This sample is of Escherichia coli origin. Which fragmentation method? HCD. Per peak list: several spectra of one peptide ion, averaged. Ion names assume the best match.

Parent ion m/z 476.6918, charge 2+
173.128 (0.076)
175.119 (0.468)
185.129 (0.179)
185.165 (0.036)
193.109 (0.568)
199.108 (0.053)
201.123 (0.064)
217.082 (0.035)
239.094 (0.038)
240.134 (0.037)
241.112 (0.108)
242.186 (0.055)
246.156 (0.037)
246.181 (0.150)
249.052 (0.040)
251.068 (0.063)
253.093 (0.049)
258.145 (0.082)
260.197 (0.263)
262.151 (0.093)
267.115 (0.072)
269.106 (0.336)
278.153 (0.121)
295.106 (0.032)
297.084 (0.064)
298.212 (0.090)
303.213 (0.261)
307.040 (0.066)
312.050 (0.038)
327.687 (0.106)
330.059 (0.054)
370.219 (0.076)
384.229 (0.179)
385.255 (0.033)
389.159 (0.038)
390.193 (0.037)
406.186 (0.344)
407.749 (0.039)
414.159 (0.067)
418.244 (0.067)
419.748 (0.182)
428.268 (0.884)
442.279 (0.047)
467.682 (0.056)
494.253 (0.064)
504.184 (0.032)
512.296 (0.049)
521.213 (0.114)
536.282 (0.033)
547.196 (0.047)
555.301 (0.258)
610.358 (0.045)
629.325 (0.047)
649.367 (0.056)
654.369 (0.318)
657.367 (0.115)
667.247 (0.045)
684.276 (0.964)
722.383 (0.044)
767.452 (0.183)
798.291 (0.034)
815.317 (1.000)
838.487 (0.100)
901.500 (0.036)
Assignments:
175.119  y1 +R
246.156  y2 +A
406.186  y3 +C[Carbamidomethyl]
521.213  y4 +D
684.276  y5 +Y
815.317  y6 +M
269.106  b2 +HM
547.196  b4 +YD
389.159  y3-NH3
504.184  y4-NH3
667.247  y5-NH3
798.291  y6-NH3
414.159  b3-H2O
241.112  a2
467.682  precursor-H2O^2
Hits:
  HMYDC[Carbamidomethyl]AR, probability 99%
Modifications: carbamidomethylation on C5; Theoretical neutral mass: 951.3691 Da; Matched intensity: 39%; Protein's organism: Escherichia coli; Stretches of unproven order: none